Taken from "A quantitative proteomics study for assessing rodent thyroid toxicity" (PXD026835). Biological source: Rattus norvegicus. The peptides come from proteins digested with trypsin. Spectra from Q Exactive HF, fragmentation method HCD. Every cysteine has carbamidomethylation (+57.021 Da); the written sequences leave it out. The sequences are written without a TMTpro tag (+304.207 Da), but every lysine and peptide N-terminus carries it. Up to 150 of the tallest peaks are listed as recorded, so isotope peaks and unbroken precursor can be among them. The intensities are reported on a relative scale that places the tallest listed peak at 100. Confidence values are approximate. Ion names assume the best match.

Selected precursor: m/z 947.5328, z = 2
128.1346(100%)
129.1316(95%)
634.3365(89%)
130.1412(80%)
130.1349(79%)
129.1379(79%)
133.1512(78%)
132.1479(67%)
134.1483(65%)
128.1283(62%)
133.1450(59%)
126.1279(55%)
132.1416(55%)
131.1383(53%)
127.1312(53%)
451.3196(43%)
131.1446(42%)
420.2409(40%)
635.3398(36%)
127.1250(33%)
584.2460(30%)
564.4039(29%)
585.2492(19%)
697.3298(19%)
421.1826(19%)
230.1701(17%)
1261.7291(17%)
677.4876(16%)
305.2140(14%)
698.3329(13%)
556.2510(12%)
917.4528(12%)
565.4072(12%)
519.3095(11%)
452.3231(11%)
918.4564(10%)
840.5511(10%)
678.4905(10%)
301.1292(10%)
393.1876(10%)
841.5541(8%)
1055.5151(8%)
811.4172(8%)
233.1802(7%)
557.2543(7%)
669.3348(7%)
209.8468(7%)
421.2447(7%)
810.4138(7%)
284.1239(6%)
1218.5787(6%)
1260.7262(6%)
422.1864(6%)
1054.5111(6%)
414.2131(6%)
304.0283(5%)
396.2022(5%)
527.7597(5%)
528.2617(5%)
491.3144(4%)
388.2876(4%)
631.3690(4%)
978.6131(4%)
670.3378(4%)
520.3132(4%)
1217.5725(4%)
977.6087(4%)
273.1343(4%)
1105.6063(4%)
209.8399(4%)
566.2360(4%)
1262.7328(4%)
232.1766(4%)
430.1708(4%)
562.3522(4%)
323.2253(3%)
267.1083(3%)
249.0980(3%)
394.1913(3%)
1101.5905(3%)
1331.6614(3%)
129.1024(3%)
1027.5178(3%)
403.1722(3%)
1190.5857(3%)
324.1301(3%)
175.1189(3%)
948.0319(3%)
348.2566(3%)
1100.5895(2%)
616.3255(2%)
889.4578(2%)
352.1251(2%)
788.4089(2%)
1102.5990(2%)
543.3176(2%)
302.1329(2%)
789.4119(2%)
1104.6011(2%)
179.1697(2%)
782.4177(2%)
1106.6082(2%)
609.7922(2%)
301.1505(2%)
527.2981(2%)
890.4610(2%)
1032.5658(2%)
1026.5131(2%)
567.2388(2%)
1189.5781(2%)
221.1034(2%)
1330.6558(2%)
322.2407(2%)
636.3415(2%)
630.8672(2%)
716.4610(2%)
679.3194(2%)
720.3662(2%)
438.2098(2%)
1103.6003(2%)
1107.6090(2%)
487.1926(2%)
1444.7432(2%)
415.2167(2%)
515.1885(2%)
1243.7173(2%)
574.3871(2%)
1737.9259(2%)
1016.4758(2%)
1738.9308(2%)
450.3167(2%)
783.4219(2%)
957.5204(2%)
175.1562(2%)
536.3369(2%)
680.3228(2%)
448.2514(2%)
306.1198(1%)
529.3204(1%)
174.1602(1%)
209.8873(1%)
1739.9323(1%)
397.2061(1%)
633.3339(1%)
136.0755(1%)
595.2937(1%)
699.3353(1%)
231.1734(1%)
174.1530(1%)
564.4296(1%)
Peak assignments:
- y1 +K, 451.3196
- y2 +I, 564.4039
- y3 +I, 677.4876
- y4 +Y, 840.5511
- y5 +H, 977.6087
- y8 +PGE, 1260.7262
- y8++, 630.8672
- b1 +D, 420.2409
- b2 +V, 519.3095
- b3 +D, 634.3365
- b5 +PG, 788.4089
- b6 +E, 917.4528
- b7 +H, 1054.5111
- b7++, 527.7597
- b8 +Y, 1217.5725
- b9 +I, 1330.6558
- b3-H2O, 616.3255
- a2, 491.3144
- a6, 889.4578
- a7, 1026.5131
- a8, 1189.5781
- internal EH-H2O, 249.0980
- internal EH, 267.1083
- internal HY-CO, 273.1343
- internal PGE, 284.1239
- internal HY, 301.1292
- internal GEH-H2O, 306.1198
- internal GEH, 324.1301
- internal HYI, 414.2131
- internal PGEH, 421.1826
- internal EHY, 430.1708
- internal GEHY, 487.1926
- internal HYII, 527.2981
- internal PGEHY, 584.2460
- internal PGEHYI, 697.3298
- Imm-Y, 136.0755
- whole tag, 305.2140
- reporter, 126.1279
- reporter, 127.1250
- reporter, 127.1312
- reporter, 128.1283
- reporter, 128.1346
- reporter, 129.1316
- reporter, 129.1379
- reporter, 130.1349
- reporter, 130.1412
- reporter, 131.1383
- reporter, 131.1446
- reporter, 132.1416
- reporter, 132.1479
- reporter, 133.1450
- reporter, 133.1512
- reporter, 134.1483
- internal HY M+1, 302.1329
- internal HYI M+1, 415.2167
- b1 M+1, 421.2447
- internal PGEH M+1, 422.1864
- y1 M+1, 452.3231
- b2 M+1, 520.3132
- b7++ M+1, 528.2617
- y2 M+1, 565.4072
- internal PGEHY M+1, 585.2492
- b3 M+1, 635.3398
- b3 M+2, 636.3415
- y3 M+1, 678.4905
- internal PGEHYI M+1, 698.3329
- internal PGEHYI M+2, 699.3353
- b5 M+1, 789.4119
- y4 M+1, 841.5541
- a6 M+1, 890.4610
- b6 M+1, 918.4564
- y5 M+1, 978.6131
- a8 M+1, 1190.5857
- b8 M+1, 1218.5787
- b9 M+1, 1331.6614
Possible identities:
1. DVDPGEHYIIK (0.99)
Elemental formula: C74[13C]14H138N16[15N]4O25
Precursor error: +0.9 ppm
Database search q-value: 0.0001
Species: Rattus norvegicus
Neutral mass: 1893.051 Da